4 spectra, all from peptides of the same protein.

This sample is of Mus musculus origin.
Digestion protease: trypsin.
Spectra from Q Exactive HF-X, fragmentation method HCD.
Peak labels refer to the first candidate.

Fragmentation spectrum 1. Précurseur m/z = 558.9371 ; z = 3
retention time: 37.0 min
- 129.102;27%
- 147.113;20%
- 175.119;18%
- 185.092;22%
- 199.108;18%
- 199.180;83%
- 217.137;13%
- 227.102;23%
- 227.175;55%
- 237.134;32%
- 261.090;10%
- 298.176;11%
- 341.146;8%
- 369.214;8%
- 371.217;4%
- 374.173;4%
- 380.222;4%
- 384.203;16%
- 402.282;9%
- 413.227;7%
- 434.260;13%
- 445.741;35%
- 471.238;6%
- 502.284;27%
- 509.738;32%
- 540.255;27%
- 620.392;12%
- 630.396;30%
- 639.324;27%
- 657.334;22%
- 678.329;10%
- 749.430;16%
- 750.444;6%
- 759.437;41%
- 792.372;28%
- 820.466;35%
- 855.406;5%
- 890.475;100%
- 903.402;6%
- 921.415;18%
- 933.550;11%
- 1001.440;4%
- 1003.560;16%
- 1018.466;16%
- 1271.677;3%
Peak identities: 147.113 [y1 +K]; 434.260 [y4 +SSL]; 678.329 [y6 +ED]; 792.372 [y7 +N]; 921.415 [y8 +E]; 1018.466 [y9 +P]; 509.738 [y9²⁺]; 237.134 [b2 +VH]; 384.203 [b3 +F]; 471.238 [b4 +S]; 657.334 [b6 +SV]; 129.102 [y1-H2O]; 903.402 [y8-H2O]; 1001.440 [y9-NH3]; 540.255 [b5-H2O]; 639.324 [b6-H2O]; 341.146 [int. PEN]
Top candidate: VHFSSVPENEDSSLK
Chance of being right: 0.99
Runners-up: nothing close
Likely interfering peptide: ILMEVEKVR [z=2] - 175.119 [y1]; 227.175 [b2]; 402.282 [y3]; 630.396 [y5]; 759.437 [y6]; 890.475 [y7]; 1003.560 [y8]

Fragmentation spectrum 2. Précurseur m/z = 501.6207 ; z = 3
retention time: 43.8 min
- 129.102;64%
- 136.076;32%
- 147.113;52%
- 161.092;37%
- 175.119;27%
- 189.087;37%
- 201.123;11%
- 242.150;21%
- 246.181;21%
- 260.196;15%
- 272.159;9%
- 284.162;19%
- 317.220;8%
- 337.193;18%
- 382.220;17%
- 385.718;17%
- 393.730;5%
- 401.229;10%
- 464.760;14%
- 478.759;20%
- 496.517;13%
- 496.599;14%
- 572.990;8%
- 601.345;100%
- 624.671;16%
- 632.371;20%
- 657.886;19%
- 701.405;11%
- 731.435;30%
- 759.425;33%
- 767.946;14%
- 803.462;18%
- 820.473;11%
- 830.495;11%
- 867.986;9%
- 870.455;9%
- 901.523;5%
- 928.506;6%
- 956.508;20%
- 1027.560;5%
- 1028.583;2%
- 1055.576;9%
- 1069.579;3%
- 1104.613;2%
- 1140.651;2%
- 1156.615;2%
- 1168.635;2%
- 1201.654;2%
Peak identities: 147.113 [y1 +K]; 246.181 [y2 +V]; 820.473 [y7]; 601.345 [y10²⁺ +PQR]; 401.229 [y10³⁺]; 657.886 [y11²⁺ +L]; 701.405 [y12²⁺ +S]; 189.087 [b2 +TS]; 129.102 [y1-H2O]; 284.162 [b3-H2O]; 161.092 [a2]; 382.220 [int. PQR]
Top candidate: TSLPQRPPPPWVK
Chance of being right: 0.99
Runners-up: nothing close

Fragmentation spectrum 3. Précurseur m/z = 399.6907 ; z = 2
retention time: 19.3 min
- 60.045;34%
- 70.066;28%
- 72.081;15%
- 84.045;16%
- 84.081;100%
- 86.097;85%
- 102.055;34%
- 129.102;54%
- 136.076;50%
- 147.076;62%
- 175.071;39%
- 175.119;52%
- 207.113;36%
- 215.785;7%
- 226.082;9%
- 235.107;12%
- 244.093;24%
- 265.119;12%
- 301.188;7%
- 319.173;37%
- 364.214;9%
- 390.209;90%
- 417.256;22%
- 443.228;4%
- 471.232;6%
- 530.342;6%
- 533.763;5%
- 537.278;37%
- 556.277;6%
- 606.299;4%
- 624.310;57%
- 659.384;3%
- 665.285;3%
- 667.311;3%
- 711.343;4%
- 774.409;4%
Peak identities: 175.119 [y1 +R]; 319.173 [y3 +SG]; 390.209 [y4 +A]; 537.278 [y5 +F]; 624.310 [y6 +S]; 711.343 [y7 +S]; 175.071 [b2 +SS]; 606.299 [y6-H2O]; 244.093 [b3-H2O]; 60.045 [a1]; 147.076 [a2]; 207.113 [int. SF-CO]; 235.107 [int. SF]
Top candidate: SSSFASGR
Chance of being right: 0.99
Runners-up: nothing close

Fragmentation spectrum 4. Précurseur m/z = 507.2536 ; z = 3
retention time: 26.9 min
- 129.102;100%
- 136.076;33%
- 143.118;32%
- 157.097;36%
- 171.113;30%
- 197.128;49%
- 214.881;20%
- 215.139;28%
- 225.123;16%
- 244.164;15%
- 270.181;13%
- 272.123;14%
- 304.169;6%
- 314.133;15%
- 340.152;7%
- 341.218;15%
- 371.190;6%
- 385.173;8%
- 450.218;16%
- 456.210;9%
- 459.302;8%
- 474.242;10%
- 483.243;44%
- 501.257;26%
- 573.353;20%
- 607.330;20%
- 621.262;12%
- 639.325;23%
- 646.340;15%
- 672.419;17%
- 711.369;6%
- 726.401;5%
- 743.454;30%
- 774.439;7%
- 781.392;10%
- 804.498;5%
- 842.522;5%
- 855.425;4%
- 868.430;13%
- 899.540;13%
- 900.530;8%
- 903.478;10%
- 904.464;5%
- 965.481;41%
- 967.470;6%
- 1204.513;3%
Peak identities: 607.330 [y5]; 304.169 [y5²⁺]; 781.392 [y7 +SS]; 868.430 [y8 +S]; 965.481 [y9 +P]; 483.243 [y9²⁺]; 314.133 [b3 +SPE]; 385.173 [b4 +A]; 456.210 [b5 +A]; 474.242 [y9-H2O²⁺]; 157.097 [a2]; 501.257 [precursor-H2O³⁺]; 272.123 [int. EAA]; 371.190 [int. EAAV]
Top candidate: SPEAAVPSSSPHTPR
Chance of being right: 0.99
Runners-up: nothing close

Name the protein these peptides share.
Protein Shroom3 (Shroom3, Q9QXN0).